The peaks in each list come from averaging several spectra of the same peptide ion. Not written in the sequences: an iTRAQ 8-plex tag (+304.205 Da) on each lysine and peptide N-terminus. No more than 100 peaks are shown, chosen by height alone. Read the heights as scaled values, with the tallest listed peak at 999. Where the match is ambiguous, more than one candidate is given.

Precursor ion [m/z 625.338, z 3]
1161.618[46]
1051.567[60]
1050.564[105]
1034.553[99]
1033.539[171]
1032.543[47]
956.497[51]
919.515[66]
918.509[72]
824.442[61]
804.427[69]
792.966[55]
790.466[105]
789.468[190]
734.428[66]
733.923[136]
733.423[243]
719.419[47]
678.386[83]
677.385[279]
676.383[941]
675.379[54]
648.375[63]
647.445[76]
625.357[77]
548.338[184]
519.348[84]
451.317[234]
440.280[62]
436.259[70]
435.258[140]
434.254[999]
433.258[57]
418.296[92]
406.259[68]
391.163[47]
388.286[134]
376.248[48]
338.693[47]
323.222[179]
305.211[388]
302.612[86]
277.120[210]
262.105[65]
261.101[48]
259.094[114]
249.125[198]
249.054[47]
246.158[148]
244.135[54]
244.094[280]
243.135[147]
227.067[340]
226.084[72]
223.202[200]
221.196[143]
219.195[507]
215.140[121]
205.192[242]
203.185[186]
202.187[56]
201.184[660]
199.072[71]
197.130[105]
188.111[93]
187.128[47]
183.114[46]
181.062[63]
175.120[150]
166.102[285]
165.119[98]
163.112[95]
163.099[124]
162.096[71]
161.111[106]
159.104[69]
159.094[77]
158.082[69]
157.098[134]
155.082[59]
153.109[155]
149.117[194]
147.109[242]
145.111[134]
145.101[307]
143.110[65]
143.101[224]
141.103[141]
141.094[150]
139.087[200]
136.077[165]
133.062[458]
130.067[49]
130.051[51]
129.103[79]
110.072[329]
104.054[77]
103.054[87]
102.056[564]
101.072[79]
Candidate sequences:
* EIELEDKFEN - 0.99
Modifications: only the fixed ones; Chemical formula: C69[13C]14H132N18[15N]2O28; Monoisotopic mass: 1872.9930 Da; Intensity explained: 37%; Protein: Chaperonin GroEL (groEL, P0A6F5); Protein's organism: Escherichia coli
Peaks accounted for: 133.062 y1, 262.105 y2, 956.497 y5, 434.254 b1, 676.383 b3, 789.468 b4, 918.509 b5, 1033.539 b6, 733.423 b7++, 244.094 y2-H2O, 391.163 y3-H2O, 824.442 y4-NH3, 406.259 a1, 519.348 a2, 677.385 int. EDK, 790.466 int. LEDK, 102.056 Imm-E, 305.211 cleaved tag, 435.258 b1 13C, 436.259 b1 13C2, 678.386 int. EDK 13C, 733.923 b7++ 13C, 734.428 b7++ 13C2, 919.515 b5 13C, 1034.553 b6 13C

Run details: Organism(s): Escherichia coli. The technique used to fragment the peptides was HCD.